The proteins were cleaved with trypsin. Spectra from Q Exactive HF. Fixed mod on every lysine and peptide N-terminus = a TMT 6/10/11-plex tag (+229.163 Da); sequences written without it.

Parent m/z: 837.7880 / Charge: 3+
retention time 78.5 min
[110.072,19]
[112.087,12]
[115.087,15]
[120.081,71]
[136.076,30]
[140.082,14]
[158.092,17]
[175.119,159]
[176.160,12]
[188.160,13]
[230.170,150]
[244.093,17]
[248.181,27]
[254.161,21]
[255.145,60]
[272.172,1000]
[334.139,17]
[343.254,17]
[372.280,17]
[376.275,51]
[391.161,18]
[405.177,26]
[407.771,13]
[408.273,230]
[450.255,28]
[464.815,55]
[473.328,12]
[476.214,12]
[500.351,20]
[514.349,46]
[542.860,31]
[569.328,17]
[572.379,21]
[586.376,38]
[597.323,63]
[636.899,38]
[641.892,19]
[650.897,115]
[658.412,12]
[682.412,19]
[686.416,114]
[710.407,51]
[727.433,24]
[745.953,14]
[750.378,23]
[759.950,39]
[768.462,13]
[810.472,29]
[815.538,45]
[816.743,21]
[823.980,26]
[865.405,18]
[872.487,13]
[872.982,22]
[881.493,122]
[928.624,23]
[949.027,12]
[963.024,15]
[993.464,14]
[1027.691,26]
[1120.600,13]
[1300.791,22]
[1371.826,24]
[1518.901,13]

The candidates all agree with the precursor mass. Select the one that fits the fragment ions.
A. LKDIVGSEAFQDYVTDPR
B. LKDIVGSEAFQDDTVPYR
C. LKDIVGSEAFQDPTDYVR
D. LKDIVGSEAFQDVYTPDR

A, sequence LKDIVGSEAFQDYVTDPR. Per candidate, the matched b and y ions number 24 for A, 21 for B, 21 for C and 21 for D.

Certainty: 0.99
Annotated peaks: y1 175.119, y2 272.172, y6 750.378, y7 865.405, y8 993.464, b1 343.254, b3 815.538, b3^2+ 408.273, b4 928.624, b4^2+ 464.815, b5 1027.691, b5^2+ 514.349, b6^2+ 542.860, b7^2+ 586.376, b8 1300.791, b8^2+ 650.897, b9 1371.826, b9^2+ 686.416, b10 1518.901, b10^2+ 759.950, b11^2+ 823.980, b12^2+ 881.493, b13^2+ 963.024, b16^2+ 1120.600, y1-NH3 158.092, y2-H2O 254.161, y2-NH3 255.145, b8-H2O^2+ 641.892, b12-H2O^2+ 872.487, b12-NH3^2+ 872.982, internal QD 244.093, internal FQD 391.161, internal EAFQ 476.214, R-NH3 immonium 112.087, F immonium 120.081, Y immonium 136.076, intact tag 230.170